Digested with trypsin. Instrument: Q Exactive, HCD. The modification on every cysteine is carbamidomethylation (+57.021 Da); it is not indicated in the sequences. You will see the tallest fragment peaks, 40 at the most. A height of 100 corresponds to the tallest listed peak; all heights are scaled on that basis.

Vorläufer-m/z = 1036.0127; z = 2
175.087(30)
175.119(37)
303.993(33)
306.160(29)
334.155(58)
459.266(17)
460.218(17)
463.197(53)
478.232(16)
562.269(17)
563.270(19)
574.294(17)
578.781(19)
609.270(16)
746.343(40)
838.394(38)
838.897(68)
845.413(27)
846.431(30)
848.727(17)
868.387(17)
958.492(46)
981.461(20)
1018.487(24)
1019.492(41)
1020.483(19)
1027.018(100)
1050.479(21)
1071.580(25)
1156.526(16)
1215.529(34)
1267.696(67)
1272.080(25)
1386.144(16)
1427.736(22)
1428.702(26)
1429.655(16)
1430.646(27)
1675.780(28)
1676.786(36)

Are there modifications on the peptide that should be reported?
No modification to report.

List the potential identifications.
QPLSSMCPVIIVGDDGQVR
Confidence: probable, 90%

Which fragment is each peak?
1027.018 (precursor-H2O++), 1267.696 (y12), 958.492 (y9), 746.343 (y7), 175.119 (y1), 845.413 (y8), 1071.580 (y10), 1427.736 (y13), 459.266 (y4), 574.294 (y5)

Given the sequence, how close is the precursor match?
We calculate m/z 1036.0192, so the error is -6.2 ppm.

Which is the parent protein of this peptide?
Glutathione hydrolase (GGT1, G3N2D8), residues 447 to 465.